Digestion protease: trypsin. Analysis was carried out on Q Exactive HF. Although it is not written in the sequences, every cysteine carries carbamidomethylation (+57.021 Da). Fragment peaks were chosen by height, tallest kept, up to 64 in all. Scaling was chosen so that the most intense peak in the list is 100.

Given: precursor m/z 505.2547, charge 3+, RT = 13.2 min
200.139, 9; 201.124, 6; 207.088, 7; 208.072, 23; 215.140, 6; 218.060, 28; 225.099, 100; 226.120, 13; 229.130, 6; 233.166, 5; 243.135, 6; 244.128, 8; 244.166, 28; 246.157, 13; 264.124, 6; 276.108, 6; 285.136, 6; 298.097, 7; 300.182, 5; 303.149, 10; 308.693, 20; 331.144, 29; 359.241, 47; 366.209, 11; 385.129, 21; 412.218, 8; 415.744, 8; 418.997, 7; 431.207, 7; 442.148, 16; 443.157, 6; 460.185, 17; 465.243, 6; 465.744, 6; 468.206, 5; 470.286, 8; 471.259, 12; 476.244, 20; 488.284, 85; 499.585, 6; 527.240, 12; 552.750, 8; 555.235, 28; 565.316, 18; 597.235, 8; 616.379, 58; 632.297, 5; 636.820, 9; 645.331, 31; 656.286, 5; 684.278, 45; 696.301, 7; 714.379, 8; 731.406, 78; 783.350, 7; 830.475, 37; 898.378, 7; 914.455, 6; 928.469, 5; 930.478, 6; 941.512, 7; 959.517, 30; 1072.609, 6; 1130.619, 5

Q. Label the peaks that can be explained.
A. 246.157 is y2 +AR, 359.241 is y3 +L, 488.284 is y4 +E, 616.379 is y5 +K, 308.693 is y5(2+), 731.406 is y6 +D, 366.209 is y6(2+), 830.475 is y7 +V, 415.744 is y7(2+), 959.517 is y8 +E, 1072.609 is y9 +L, 565.316 is y10(2+) +G, 645.331 is y11(2+) +C, 476.244 is y12(3+) +H, 225.099 is b2 +SH, 385.129 is b3 +C, 442.148 is b4 +G, 555.235 is b5 +L, 684.278 is b6 +E, 783.350 is b7 +V, 898.378 is b8 +D, 229.130 is y2-17, 471.259 is y4-17, 300.182 is y5-17(2+), 714.379 is y6-17, 941.512 is y8-18, 636.820 is y11-17(2+), 207.088 is b2-18, 527.240 is a5, 656.286 is a6, 215.140 is int. LE-28, 218.060 is int. CG, 243.135 is int. LE, 244.128 is int. DK, 298.097 is int. HC, 331.144 is int. CGL, 460.185 is int. CGLE, 468.206 is int. HCGL

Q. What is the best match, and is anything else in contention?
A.
#1 SHCGLEVDKELAR, confident